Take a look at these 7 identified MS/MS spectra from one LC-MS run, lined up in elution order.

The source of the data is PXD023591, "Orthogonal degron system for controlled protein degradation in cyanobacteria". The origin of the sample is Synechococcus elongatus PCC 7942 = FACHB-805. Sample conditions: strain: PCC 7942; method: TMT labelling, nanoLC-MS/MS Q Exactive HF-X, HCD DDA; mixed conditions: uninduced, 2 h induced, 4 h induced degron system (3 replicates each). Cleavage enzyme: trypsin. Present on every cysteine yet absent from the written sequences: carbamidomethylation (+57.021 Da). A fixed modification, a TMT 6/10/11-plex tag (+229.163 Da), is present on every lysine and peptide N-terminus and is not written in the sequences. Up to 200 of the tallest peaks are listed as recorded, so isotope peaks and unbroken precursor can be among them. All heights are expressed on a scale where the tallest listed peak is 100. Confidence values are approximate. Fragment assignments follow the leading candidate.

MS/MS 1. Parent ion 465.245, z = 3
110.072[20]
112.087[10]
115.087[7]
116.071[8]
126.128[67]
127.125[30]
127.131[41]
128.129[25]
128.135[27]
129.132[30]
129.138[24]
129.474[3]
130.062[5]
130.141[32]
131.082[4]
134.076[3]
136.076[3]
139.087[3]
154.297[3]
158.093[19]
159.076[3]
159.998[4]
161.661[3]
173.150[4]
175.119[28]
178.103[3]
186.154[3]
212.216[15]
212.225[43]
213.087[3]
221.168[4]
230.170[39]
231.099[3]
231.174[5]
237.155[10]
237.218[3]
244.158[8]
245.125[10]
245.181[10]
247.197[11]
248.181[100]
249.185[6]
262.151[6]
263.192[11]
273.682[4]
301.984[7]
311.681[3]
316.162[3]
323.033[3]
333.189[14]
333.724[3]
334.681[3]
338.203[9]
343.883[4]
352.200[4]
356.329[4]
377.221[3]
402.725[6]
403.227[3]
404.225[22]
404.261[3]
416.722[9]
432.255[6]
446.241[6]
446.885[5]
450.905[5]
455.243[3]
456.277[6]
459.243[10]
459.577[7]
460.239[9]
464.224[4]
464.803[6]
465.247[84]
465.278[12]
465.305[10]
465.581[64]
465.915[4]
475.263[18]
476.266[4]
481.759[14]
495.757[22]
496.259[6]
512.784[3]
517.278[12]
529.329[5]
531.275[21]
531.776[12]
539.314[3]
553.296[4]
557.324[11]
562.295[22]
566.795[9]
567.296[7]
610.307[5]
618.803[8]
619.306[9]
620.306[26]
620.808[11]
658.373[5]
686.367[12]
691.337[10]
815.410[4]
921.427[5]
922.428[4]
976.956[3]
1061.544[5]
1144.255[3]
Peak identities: y1 (175.12), y2 (262.15), y3 (333.19), y4 (404.23), y5 (475.26), y6 (562.30), y7 (691.34), y9 (921.43), b2²⁺ (237.16), b4²⁺ (352.20), b5²⁺ (416.72), b6²⁺ (460.24), b7²⁺ (495.76), b8 (1061.54), b8²⁺ (531.28), b9²⁺ (566.80), b10²⁺ (610.31), y1-NH3 (158.09), y2-NH3 (245.13), y3-NH3 (316.16), b2-NH3 (456.28), b3-NH3 (557.32), b4-NH3 (686.37), b5-NH3 (815.41), precursor-H2O³⁺ (459.24), precursor³⁺ (465.25), R-NH3 immonium (112.09), tag ion (230.17), reporter ion (126.13), reporter ion (127.13), reporter ion (127.13), reporter ion (128.13), reporter ion (128.14), reporter ion (129.13), reporter ion (129.14), reporter ion (130.14), tag ion M+1 (231.17), precursor-H2O³⁺ M+1 (459.58), precursor³⁺ M+1 (465.58), precursor³⁺ M+2 (465.92), y5 M+1 (476.27), b7²⁺ M+1 (496.26), b8²⁺ M+1 (531.78), b9²⁺ M+1 (567.30), y9 M+1 (922.43)
Leading candidate: SRTEESAAASR (99%)
Molecular formula: C52[13C]4H97N18[15N]O22
Cleavages seen: 8 of 10
Measured neutral mass: 1392.713 Da
Order taken from the database: S1-R2, T3-E4

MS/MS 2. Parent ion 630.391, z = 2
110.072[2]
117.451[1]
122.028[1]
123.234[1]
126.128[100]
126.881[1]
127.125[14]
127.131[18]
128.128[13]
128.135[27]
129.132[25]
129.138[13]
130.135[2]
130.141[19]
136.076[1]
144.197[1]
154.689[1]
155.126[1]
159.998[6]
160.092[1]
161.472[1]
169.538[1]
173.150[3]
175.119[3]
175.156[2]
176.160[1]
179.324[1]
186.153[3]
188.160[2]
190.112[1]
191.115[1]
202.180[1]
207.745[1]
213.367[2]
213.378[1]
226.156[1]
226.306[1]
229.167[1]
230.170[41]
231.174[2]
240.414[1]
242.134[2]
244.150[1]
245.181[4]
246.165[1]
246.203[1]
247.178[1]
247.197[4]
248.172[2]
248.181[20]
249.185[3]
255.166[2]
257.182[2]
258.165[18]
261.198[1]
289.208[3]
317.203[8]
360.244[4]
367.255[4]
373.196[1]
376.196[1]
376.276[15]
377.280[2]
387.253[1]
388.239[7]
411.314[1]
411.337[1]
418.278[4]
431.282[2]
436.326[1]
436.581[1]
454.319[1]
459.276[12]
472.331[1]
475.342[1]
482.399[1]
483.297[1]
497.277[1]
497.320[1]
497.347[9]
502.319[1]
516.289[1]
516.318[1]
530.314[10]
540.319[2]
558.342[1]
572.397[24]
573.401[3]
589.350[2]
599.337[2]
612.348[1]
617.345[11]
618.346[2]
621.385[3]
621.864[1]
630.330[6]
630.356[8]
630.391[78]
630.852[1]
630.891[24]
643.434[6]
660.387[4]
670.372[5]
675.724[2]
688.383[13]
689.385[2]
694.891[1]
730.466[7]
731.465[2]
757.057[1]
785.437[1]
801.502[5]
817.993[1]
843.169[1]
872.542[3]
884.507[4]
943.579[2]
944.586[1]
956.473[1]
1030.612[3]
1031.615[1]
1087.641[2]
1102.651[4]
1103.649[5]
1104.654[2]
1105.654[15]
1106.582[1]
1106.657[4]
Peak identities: y1 (376.28), y2 (475.34), y3 (572.40), y4 (643.43), y5 (730.47), y6 (801.50), y7 (872.54), y8 (943.58), b1 (317.20), b2 (388.24), b3 (459.28), b4 (530.31), b5 (617.35), b6 (688.38), b7 (785.44), b8 (884.51), b5-H2O (599.34), b6-H2O (670.37), a1 (289.21), a2 (360.24), a3 (431.28), a4 (502.32), a5 (589.35), a6 (660.39), precursor-H2O²⁺ (621.39), precursor²⁺ (630.39), tag ion (230.17), reporter ion (126.13), reporter ion (127.13), reporter ion (127.13), reporter ion (128.13), reporter ion (128.14), reporter ion (129.13), reporter ion (129.14), reporter ion (130.14), reporter ion (130.14), tag ion M+1 (231.17), y1 M+1 (377.28), y3 M+1 (573.40), b5 M+1 (618.35), precursor²⁺ M+1 (630.89), b6 M+1 (689.39), y5 M+1 (731.47), y8 M+1 (944.59)
Leading candidate: SAAASAPVK (99%)
Molecular formula: C50[13C]8H100N12[15N]2O16
Cleavages seen: 8 of 8
Species: Synechococcus elongatus
Measured neutral mass: 1258.767 Da
Order taken from the database: none

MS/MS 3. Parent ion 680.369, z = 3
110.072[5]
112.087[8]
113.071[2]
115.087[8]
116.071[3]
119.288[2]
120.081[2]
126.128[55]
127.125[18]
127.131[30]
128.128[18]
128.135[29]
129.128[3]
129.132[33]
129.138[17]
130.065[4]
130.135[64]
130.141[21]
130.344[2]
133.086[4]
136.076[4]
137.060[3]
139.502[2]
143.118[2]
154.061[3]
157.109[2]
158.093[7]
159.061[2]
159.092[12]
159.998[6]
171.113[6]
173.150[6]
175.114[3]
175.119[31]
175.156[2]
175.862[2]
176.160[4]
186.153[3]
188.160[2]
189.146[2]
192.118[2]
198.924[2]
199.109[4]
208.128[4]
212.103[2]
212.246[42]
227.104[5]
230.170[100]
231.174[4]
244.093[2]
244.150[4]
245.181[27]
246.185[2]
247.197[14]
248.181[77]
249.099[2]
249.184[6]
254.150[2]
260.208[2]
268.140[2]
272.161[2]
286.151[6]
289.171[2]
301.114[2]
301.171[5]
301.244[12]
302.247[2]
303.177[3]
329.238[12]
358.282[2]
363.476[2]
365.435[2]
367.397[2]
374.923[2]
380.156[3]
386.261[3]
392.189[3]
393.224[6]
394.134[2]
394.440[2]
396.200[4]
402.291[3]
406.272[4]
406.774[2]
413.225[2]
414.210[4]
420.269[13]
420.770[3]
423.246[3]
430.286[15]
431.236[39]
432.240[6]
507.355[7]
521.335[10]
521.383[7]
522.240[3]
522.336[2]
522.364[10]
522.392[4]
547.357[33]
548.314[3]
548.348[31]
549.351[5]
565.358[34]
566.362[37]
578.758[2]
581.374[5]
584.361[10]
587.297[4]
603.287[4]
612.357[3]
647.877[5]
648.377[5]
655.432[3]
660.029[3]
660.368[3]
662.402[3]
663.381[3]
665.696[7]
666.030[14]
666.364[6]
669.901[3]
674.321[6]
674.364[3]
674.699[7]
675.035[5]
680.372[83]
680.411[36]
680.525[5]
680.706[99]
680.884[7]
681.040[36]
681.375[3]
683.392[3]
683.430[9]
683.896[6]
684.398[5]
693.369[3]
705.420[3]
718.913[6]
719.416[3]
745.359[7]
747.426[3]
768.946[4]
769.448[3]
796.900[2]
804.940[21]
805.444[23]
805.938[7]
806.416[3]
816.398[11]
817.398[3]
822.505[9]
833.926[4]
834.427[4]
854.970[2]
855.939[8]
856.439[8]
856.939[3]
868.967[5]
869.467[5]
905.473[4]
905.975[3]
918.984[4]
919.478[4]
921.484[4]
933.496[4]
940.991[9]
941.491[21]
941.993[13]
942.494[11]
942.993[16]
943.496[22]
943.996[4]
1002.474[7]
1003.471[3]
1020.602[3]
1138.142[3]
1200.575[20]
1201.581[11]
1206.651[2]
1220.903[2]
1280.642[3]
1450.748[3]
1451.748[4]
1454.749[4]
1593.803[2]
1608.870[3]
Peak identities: y1 (175.12), y2 (303.18), y3 (431.24), y5 (603.29), y6 (674.32), y7 (745.36), y8 (816.40), y9 (1002.47), y11 (1200.58), y16²⁺ (855.94), b1 (329.24), b2 (430.29), b4 (584.36), b5 (683.43), b6²⁺ (420.27), b9²⁺ (612.36), b10²⁺ (647.88), b11²⁺ (683.39), b12²⁺ (718.91), b13²⁺ (747.43), b14 (1608.87), b14²⁺ (804.94), b15²⁺ (868.97), y1-H2O (157.11), y1-NH3 (158.09), y2-NH3 (286.15), y3-H2O (413.23), y3-NH3 (414.21), y15-NH3²⁺ (796.90), b6-NH3 (822.51), b8-NH3 (1020.60), a1 (301.24), a2 (402.29), a5 (655.43), precursor-H2O³⁺ (674.36), precursor-NH3³⁺ (674.70), precursor³⁺ (680.37), AGD internal (244.09), PGV internal (254.15), GDQ internal (301.11), R-NH3 immonium (112.09), W immonium (159.09), tag ion (230.17), reporter ion (126.13), reporter ion (127.13), reporter ion (127.13), reporter ion (128.13), reporter ion (128.14), reporter ion (129.13), reporter ion (129.13), reporter ion (129.14), reporter ion (130.14), reporter ion (130.14), tag ion M+1 (231.17), a1 M+1 (302.25), b6²⁺ M+1 (420.77), y3 M+1 (432.24), b10²⁺ M+1 (648.38), precursor-NH3³⁺ M+1 (675.04), precursor³⁺ M+1 (680.71), precursor³⁺ M+2 (681.04), precursor³⁺ M+3 (681.38), b12²⁺ M+1 (719.42), b14²⁺ M+1 (805.44), y8 M+1 (817.40), y16²⁺ M+1 (856.44), y16²⁺ M+2 (856.94), b15²⁺ M+1 (869.47), y9 M+1 (1003.47), y11 M+1 (1201.58)
Leading candidate: VTPGVRPTWAAAGDQQR (99%)
Molecular formula: C86[13C]4H144N27[15N]O26
Cleavages seen: 14 of 16
Species: Synechococcus elongatus
Measured neutral mass: 2038.085 Da
Order taken from the database: P3-G4, P7-T8

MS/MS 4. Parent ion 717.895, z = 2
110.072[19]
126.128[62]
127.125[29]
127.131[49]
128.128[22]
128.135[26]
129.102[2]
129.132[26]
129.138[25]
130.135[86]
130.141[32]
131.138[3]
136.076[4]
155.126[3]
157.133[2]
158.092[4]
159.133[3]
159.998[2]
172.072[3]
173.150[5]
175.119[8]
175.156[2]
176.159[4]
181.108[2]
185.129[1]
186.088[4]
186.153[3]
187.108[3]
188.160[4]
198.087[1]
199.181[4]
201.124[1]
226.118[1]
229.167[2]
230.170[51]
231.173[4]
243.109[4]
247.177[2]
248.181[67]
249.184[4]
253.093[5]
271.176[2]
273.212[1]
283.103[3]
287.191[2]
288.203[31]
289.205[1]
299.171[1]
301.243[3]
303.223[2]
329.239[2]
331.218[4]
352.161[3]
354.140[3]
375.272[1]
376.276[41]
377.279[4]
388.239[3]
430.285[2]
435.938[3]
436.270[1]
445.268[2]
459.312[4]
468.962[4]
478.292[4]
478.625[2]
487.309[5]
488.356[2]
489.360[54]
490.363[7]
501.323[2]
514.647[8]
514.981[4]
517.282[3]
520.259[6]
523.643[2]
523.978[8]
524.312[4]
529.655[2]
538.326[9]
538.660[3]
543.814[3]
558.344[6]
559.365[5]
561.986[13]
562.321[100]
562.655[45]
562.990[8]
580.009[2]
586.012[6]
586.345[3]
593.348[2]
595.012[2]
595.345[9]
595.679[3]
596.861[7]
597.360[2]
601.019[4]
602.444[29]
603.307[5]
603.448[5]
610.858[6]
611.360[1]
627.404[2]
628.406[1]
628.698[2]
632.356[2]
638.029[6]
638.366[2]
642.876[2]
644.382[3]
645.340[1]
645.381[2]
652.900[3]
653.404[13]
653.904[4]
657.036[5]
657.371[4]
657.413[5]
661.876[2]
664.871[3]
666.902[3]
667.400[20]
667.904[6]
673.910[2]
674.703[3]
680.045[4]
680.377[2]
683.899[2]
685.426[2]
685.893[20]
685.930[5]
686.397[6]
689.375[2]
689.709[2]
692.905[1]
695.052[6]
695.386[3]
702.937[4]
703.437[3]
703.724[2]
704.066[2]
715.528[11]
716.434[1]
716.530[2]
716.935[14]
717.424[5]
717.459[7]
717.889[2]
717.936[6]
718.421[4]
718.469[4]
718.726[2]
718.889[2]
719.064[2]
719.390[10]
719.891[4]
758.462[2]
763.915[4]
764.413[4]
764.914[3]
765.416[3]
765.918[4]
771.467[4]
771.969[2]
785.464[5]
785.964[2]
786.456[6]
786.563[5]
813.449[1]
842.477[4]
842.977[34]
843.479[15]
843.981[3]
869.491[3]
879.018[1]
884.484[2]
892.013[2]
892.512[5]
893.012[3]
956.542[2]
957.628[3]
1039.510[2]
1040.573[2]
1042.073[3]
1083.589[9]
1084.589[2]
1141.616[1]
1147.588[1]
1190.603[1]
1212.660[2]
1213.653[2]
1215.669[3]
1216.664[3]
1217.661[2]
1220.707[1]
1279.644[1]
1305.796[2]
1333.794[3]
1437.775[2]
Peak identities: y1 (175.12), y2 (288.20), b1 (331.22), b2 (388.24), b3 (487.31), b4 (558.34), b5 (657.41), b6 (786.46), b9 (1147.59), y1-NH3 (158.09), y2-NH3 (271.18), y7-CH4SO (813.45), y8-CH4SO (884.48), y10-CH4SO (1040.57), b7-CH4SO (869.49), b9-CH4SO (1083.59), a1 (303.22), a3 (459.31), a6 (758.46), precursor-CH4SO²⁺ (685.89), tag ion (230.17), reporter ion (126.13), reporter ion (127.13), reporter ion (127.13), reporter ion (128.13), reporter ion (128.14), reporter ion (129.13), reporter ion (129.14), reporter ion (130.14), reporter ion (130.14), reporter ion (131.14), tag ion M+1 (231.17), y2 M+1 (289.21), precursor-CH4SO²⁺ M+1 (686.40), b9-CH4SO M+1 (1084.59)
Leading candidate: TGVAVEM[+15.9949]VDLR (90%)
Molecular formula: C58[13C]4H108N15[15N]O20S
Cleavages seen: 8 of 10
Measured neutral mass: 1433.775 Da
Order taken from the database: M7-D9

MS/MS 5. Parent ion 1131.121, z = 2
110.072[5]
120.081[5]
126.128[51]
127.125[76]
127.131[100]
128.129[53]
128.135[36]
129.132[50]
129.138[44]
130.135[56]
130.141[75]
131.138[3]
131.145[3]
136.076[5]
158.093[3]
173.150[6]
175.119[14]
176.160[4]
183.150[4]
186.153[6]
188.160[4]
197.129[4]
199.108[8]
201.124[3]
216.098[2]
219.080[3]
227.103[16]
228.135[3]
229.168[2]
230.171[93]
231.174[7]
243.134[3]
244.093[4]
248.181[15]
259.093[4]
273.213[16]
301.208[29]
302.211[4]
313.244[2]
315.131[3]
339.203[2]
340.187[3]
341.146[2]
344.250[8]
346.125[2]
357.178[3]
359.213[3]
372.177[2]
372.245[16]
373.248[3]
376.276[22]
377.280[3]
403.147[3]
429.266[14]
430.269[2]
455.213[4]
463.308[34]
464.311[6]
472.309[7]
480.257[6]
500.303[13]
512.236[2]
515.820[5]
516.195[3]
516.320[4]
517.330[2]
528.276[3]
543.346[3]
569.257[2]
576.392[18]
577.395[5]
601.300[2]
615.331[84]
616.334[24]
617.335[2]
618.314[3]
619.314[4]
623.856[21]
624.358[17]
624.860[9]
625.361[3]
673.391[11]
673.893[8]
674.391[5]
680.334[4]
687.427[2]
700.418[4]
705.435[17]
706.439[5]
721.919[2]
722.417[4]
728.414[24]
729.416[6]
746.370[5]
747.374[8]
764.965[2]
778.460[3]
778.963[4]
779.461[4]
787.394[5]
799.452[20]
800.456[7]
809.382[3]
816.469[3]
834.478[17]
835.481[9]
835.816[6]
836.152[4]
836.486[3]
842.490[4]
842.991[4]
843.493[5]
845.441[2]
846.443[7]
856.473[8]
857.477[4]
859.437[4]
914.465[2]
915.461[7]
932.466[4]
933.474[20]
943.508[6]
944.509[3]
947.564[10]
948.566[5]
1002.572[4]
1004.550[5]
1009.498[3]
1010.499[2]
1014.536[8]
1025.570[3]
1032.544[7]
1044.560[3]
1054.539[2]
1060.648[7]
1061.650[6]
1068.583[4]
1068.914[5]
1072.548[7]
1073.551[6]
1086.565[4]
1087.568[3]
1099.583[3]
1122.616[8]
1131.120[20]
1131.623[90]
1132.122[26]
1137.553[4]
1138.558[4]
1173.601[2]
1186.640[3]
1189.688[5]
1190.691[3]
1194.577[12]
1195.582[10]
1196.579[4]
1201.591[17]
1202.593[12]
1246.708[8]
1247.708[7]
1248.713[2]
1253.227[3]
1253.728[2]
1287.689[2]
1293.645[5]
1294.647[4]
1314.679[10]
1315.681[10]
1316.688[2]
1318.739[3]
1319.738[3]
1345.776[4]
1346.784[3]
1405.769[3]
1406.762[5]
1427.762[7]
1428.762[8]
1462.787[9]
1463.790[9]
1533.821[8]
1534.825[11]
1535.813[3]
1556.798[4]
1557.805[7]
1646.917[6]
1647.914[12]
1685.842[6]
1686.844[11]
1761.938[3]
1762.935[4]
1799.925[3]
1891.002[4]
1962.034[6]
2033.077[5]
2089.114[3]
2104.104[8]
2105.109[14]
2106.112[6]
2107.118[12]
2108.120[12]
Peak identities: y1 (376.28), y2 (463.31), y3 (576.39), y4 (705.44), y5 (834.48), y6 (947.56), y7 (1060.65), y8 (1189.69), y9 (1318.74), y10 (1405.77), y11 (1462.79), y12 (1533.82), y13 (1646.92), y14 (1761.94), b1 (301.21), b2 (372.25), b3 (429.27), b4 (500.30), b5 (615.33), b6 (728.41), b7 (799.45), b8 (856.47), b9 (943.51), b10 (1072.55), b11 (1201.59), b12 (1314.68), b13 (1427.76), b14 (1556.80), b15 (1685.84), y4-H2O (687.43), y5-H2O (816.47), b10-H2O (1054.54), a1 (273.21), a2 (344.25), a4 (472.31), a6 (700.42), a10 (1044.56), a11 (1173.60), precursor²⁺ (1131.12), IS internal (201.12), AGS internal (216.10), EL internal (243.13), GAD internal (244.09), EE internal (259.09), AGAD internal (315.13), SEE internal (346.13), GADI internal (357.18), EEL internal (372.18), GSEE internal (403.15), tag ion (230.17), reporter ion (126.13), reporter ion (127.13), reporter ion (127.13), reporter ion (128.13), reporter ion (128.14), reporter ion (129.13), reporter ion (129.14), reporter ion (130.14), reporter ion (130.14), reporter ion (131.14), reporter ion (131.15), tag ion M+1 (231.17), b1 M+1 (302.21), b2 M+1 (373.25), y1 M+1 (377.28), b3 M+1 (430.27), y2 M+1 (464.31), y3 M+1 (577.40), b5 M+1 (616.33), b5 M+2 (617.34), y4 M+1 (706.44), b6 M+1 (729.42), b7 M+1 (800.46), y5 M+1 (835.48), y5 M+2 (836.49), b8 M+1 (857.48), b9 M+1 (944.51), y6 M+1 (948.57), y7 M+1 (1061.65), b10 M+1 (1073.55), y8 M+1 (1190.69), b11 M+1 (1202.59), b12 M+1 (1315.68), b12 M+2 (1316.69), y9 M+1 (1319.74), b13 M+1 (1428.76), y11 M+1 (1463.79), y12 M+1 (1534.83), y13 M+1 (1647.91), b15 M+1 (1686.84), y14 M+1 (1762.94)
Leading candidate: AAGADIAGSEELIEEISK (99%)
Molecular formula: C92[13C]8H167N21[15N]2O35
Cleavages seen: 17 of 17
Measured neutral mass: 2260.227 Da
Order taken from the database: none

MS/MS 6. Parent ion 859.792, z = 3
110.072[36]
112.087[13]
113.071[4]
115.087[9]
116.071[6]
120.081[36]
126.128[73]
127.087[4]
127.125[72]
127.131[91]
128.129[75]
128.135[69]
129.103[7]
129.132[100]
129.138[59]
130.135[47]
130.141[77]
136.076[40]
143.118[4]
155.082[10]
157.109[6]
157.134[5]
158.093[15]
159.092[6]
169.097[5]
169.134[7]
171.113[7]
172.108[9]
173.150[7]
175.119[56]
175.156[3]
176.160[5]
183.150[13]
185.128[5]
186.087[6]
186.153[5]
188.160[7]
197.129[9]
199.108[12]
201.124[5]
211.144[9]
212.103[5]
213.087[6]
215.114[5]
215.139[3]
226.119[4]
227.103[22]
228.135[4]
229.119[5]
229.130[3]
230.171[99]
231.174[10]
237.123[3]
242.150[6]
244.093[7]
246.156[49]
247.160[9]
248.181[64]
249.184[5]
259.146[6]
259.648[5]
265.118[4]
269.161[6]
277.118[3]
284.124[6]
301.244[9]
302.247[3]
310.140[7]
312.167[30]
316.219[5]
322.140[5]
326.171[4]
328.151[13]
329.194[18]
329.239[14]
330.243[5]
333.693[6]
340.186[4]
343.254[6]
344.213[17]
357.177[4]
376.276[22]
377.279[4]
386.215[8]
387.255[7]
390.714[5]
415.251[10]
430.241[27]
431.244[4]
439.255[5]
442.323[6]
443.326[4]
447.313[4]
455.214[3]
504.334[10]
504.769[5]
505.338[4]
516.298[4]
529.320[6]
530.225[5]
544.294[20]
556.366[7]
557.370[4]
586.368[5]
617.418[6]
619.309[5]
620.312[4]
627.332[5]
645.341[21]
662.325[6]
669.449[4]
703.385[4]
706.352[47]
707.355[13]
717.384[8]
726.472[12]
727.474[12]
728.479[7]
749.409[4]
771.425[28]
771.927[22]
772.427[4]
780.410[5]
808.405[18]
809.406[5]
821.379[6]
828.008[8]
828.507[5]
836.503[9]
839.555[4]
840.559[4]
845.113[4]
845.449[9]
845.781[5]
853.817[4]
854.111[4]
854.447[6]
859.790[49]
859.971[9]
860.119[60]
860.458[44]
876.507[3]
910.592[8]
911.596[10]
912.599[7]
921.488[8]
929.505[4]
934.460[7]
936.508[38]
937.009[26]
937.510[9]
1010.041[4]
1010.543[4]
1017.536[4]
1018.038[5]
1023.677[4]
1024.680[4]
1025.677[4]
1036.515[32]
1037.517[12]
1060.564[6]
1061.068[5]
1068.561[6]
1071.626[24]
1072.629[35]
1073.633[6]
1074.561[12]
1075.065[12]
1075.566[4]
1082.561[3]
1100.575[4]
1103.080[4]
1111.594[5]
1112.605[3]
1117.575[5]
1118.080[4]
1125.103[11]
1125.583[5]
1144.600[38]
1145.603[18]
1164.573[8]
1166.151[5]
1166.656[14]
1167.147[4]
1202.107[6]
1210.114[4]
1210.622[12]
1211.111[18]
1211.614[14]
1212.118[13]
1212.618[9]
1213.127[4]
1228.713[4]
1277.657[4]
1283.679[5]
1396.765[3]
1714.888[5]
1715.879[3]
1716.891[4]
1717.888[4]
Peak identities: y1 (175.12), y3 (329.19), y4 (430.24), y6 (706.35), y7 (821.38), y8 (934.46), y10 (1144.60), y13²⁺ (771.43), y17²⁺ (1017.54), y19²⁺ (1117.58), b1 (344.21), b2 (415.25), b3 (544.29), b4 (645.34), b5 (808.41), b6 (921.49), b7 (1036.52), b8 (1164.57), b9 (1277.66), b10²⁺ (717.38), b14²⁺ (936.51), b15²⁺ (1010.04), b16²⁺ (1074.56), y1-H2O (157.11), y1-NH3 (158.09), y2-NH3 (215.11), y3-NH3 (312.17), y11-NH3 (1283.68), y12-NH3 (1396.77), b4-H2O (627.33), a1 (316.22), a2 (387.26), a3 (516.30), a5 (780.41), precursor-NH3³⁺ (854.11), precursor³⁺ (859.79), PG-CO internal (127.09), PG internal (155.08), TP-CO internal (171.11), PI-CO internal (183.15), TP internal (199.11), LD-CO internal (201.12), PI internal (211.14), LD internal (229.12), TY-CO internal (237.12), QL internal (242.15), DQ internal (244.09), TY internal (265.12), FE internal (277.12), ETP-H2O internal (310.14), ETP internal (328.15), LDQ internal (357.18), PILD internal (439.26), R-NH3 immonium (112.09), F immonium (120.08), Y immonium (136.08), tag ion (230.17), reporter ion (126.13), reporter ion (127.13), reporter ion (127.13), reporter ion (128.13), reporter ion (128.14), reporter ion (129.13), reporter ion (129.14), reporter ion (130.14), reporter ion (130.14), tag ion M+1 (231.17), y4 M+1 (431.24), y6 M+1 (707.36), y13²⁺ M+1 (771.93), y13²⁺ M+2 (772.43), b5 M+1 (809.41), precursor-NH3³⁺ M+1 (854.45), precursor³⁺ M+1 (860.12), precursor³⁺ M+2 (860.46), b14²⁺ M+1 (937.01), b14²⁺ M+2 (937.51), b15²⁺ M+1 (1010.54), y17²⁺ M+1 (1018.04), b7 M+1 (1037.52), b16²⁺ M+1 (1075.07), b16²⁺ M+2 (1075.57), y19²⁺ M+1 (1118.08), y10 M+1 (1145.60)
Leading candidate: NAETYLDQLRPILDFETPGR (99%)
Molecular formula: C112[13C]4H182N29[15N]O36
Cleavages seen: 17 of 19
Species: Synechococcus elongatus
Measured neutral mass: 2576.354 Da
Order taken from the database: P11-I12, P18-G19
Likely co-fragmented peptide: VLGGIGIAIISTSQGIMTDRDAR (3+, m/z 858.48): y2 (246.16), b2 (442.32), b4 (556.37), b5 (669.45), b6 (726.47), b7 (839.56), b8 (910.59), b9 (1023.68)

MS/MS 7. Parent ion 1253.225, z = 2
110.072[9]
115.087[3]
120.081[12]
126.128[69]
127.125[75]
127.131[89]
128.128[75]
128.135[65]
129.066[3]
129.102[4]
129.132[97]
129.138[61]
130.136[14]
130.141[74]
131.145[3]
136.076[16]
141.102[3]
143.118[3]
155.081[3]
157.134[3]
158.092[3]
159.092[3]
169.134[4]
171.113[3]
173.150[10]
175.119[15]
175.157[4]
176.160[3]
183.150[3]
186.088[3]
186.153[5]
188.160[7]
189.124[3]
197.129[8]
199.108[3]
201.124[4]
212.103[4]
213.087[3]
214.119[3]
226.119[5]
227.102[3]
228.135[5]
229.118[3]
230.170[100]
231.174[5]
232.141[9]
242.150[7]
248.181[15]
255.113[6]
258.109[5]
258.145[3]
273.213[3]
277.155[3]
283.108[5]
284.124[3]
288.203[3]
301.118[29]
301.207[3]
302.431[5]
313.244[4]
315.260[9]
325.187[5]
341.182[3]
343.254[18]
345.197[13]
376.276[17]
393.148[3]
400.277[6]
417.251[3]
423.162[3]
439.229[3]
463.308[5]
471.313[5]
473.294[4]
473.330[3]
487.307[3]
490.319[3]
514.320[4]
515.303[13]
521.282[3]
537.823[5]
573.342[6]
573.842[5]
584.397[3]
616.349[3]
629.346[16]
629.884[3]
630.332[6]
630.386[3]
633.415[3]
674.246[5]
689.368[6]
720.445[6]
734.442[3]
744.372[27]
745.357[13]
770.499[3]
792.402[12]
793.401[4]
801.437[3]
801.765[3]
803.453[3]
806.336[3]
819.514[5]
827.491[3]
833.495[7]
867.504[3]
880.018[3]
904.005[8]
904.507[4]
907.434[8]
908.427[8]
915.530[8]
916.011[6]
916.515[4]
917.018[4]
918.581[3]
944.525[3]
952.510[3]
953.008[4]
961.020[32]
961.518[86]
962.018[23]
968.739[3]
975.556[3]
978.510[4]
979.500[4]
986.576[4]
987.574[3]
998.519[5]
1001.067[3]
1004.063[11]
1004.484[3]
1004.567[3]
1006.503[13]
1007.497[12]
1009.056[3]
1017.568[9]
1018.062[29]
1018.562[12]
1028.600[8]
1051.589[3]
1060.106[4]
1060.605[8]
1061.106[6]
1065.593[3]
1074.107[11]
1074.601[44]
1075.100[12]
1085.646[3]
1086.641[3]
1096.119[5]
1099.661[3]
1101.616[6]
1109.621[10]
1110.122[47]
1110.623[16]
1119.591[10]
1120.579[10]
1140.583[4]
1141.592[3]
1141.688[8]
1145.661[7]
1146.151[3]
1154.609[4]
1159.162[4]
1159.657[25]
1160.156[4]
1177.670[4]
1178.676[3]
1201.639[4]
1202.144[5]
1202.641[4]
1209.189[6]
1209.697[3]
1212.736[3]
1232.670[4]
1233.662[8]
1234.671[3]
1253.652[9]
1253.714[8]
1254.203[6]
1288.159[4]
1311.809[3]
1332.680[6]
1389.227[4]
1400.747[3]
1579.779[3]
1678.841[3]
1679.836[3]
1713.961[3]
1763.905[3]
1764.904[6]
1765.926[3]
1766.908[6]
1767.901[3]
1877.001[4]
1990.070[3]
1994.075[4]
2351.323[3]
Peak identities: y2 (189.12), b1 (343.25), b2 (400.28), b3 (514.32), b4 (629.35), b5 (744.37), b6 (907.43), b7 (1006.50), b8 (1119.59), b9 (1232.67), b13²⁺ (961.02), b14²⁺ (1017.57), b15²⁺ (1074.11), b16²⁺ (1109.62), b17²⁺ (1159.16), y2-H2O (171.11), b13-NH3²⁺ (952.51), b14-NH3²⁺ (1009.06), b15-NH3²⁺ (1065.59), a1 (315.26), a7 (978.51), Y immonium (136.08), tag ion (230.17), reporter ion (126.13), reporter ion (127.13), reporter ion (127.13), reporter ion (128.13), reporter ion (128.14), reporter ion (129.13), reporter ion (129.14), reporter ion (130.14), reporter ion (130.14), reporter ion (131.15), tag ion M+1 (231.17), b13-NH3²⁺ M+1 (953.01), b7 M+1 (1007.50)
Leading candidate: LGNDDYVLLSEKDILAVVA (90%)
Molecular formula: C108[13C]8H191N23[15N]2O35
Cleavages seen: 14 of 18
Species: Synechococcus elongatus
Measured neutral mass: 2504.435 Da
Order taken from the database: S10-D13, V18-A19